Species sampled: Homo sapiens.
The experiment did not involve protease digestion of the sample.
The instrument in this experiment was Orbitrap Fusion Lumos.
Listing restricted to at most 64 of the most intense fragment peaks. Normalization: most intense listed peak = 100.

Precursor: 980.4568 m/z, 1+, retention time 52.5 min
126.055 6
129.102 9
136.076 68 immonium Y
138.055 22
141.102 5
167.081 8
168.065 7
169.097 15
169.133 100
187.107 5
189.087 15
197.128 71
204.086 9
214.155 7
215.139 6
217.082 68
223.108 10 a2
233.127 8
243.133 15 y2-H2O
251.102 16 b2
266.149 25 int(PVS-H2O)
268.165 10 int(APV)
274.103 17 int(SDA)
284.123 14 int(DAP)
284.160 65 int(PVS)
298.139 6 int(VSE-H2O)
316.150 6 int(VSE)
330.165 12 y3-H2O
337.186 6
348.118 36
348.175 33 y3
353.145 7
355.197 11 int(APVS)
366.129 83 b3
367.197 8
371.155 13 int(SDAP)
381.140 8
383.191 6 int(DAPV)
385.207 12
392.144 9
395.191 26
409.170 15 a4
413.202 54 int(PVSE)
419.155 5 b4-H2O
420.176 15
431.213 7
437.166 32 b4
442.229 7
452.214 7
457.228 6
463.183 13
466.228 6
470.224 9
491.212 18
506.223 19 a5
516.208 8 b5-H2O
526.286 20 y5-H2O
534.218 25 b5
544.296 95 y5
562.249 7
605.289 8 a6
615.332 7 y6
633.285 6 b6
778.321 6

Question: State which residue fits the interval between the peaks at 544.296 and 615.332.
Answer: The two peaks differ by 71.036; this matches alanine (A), residue mass 71.037.

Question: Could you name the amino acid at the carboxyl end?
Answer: Leucine or isoleucine (L/I)

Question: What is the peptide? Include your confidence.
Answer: YSDAPVSEL
Assignment confidence: 99%

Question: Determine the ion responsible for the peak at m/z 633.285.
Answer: The ion at m/z 633.285 is b6, corresponding to the first 6 residues (YSDAPV), charge 1+.

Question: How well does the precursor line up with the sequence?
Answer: Theoretical m/z 980.4571; mass error -0.3 ppm.

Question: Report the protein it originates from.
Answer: E3 ubiquitin-protein ligase MARCHF6 (MARCHF6, O60337), residues 517 to 525.